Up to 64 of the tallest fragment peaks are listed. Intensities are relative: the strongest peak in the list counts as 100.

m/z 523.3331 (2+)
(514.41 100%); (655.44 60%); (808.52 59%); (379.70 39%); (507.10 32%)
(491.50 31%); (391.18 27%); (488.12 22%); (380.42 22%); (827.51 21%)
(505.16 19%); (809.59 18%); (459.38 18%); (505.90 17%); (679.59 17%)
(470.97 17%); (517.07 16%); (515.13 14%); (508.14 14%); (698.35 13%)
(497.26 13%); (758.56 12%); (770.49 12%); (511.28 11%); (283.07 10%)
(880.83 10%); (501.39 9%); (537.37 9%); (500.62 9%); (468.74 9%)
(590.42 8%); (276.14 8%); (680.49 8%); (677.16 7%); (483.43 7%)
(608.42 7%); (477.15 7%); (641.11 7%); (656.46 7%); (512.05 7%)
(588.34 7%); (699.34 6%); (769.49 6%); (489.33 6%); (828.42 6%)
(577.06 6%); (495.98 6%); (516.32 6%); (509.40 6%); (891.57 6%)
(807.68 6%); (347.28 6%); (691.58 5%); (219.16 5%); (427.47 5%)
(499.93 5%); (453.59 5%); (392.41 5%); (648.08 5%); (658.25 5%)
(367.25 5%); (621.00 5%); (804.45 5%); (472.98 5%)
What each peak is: y5 608.42; y6 679.59; y7 808.52; b3 367.25; b5 537.37; b8 891.57; precursor-H2O²⁺ 514.41; precursor-NH3²⁺ 515.13; y6 13C 680.49; y7 13C 809.59
Proposed peptide: TK[Label:13C(6)15N(2)]EAVQLLK[Label:13C(6)15N(2)] (0.99)
Elemental formula: C34[13C]12H84N8[15N]4O14
Calculated monoisotopic mass: 1044.6514 Da
Precursor mass error: +0.2 ppm
Share of listed intensity explained: 27%
Protein: Large ribosomal subunit protein uL4 (Rpl4, Q9D8E6)
Position in protein: 164-172
Organism: Mus musculus
Observed mass: 1044.652 Da
Residues the ladder does not order: T1-K2, Q6-L8

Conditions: The material is from Mus musculus. Conditions of this sample: strain: MIN6; material: cell lysate; treatment: RNA pull-down; bait: Pax6os1 (heavy) mixed with Slc16a1 3' UTR control (light). Proteins were digested with trypsin. Instrument = Orbitrap Fusion; fragmentation = CID. Fragment tolerance: 0.5 m/z.